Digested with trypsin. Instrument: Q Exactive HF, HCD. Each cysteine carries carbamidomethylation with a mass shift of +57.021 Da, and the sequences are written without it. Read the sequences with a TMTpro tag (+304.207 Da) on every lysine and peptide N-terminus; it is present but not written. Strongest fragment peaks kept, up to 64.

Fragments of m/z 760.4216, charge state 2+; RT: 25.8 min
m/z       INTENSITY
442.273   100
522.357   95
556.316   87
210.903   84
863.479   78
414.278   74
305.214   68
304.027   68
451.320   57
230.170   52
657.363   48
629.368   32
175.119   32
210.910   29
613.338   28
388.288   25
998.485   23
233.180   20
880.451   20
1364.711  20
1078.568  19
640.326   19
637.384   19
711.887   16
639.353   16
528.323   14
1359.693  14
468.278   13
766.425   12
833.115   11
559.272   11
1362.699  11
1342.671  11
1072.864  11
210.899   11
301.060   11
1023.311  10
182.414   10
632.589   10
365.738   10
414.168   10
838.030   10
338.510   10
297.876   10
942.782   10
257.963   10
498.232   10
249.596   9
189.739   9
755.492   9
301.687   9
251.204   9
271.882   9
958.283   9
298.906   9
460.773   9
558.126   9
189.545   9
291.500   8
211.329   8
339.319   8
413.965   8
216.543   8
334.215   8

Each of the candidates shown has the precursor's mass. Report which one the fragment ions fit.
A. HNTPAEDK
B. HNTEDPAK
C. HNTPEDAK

HNTPEDAK, candidate C.

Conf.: almost certain, 99%
Marked peaks:
cleaved tag	305.21
a1	414.28
b1	442.27
y1	451.32
y2	522.36
a2	528.32
b2	556.32
a3	629.37
y3	637.38
b3-H2O	639.35
b3	657.36
y4	766.43
y5	863.48
b6	998.49
y7	1078.57